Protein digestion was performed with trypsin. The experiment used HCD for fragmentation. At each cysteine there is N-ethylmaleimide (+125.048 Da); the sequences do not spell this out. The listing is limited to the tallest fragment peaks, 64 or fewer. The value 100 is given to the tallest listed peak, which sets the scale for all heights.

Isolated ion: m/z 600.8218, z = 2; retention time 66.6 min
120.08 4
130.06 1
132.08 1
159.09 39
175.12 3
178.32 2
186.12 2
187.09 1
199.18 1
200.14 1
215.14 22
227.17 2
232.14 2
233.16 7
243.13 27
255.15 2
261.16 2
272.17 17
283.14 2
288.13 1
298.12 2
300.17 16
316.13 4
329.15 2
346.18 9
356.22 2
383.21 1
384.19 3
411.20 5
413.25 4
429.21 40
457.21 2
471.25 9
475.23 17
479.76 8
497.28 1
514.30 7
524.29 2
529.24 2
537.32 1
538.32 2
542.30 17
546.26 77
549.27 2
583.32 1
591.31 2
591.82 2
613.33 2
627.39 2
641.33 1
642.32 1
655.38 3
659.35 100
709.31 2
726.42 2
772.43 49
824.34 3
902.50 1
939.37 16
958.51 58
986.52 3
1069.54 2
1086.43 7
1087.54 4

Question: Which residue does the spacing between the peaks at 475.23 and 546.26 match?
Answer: The spacing comes out at 71.03. That corresponds to alanine (A), residue mass 71.04.

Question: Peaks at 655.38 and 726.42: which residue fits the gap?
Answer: It works out to 71.04, which fits alanine (A) (residue mass 71.04).

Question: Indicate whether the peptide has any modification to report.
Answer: Modifications to report: none.

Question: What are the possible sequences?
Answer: LEWLIAENGR (99%)

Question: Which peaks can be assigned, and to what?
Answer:
659.35 → y6
546.26 → y5
958.51 → y8
772.43 → y7
429.21 → b3
159.09 → immonium W
243.13 → b2
215.14 → a2
542.30 → b4
272.17 → int. WL-CO
475.23 → y4
300.17 → int. WL
471.25 → y8-NH3++
346.18 → y3
479.76 → y8++
514.30 → a4
411.20 → b3-H2O
413.25 → int. WLI
316.13 → int. EW
655.38 → b5
175.12 → y1
227.17 → int. LI
232.14 → y2
329.15 → y3-NH3
627.39 → a5
457.21 → y4-H2O
591.82 → precursor-H2O++
529.24 → y5-NH3
726.42 → b6
524.29 → b4-H2O
1069.54 → y9-H2O
298.12 → int. EW-H2O
642.32 → y6-NH3
199.18 → int. LI-CO
641.33 → y6-H2O
288.13 → int. EW-CO

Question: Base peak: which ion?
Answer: The peak at m/z 659.35 comes from y6, that is, the last 6 residues (IAENGR), charge 1+.

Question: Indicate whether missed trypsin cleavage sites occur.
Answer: Missed cleavages: none.

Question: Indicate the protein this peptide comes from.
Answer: RHTO0S06e10154g1_1 (RHTO0S_06e10154g, A0A061AY29, Rhodotorula toruloides), residues 81 to 90; the same sequence is also encoded elsewhere (other genes: 2).

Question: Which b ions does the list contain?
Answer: b2, b3, b4, b5 and b6.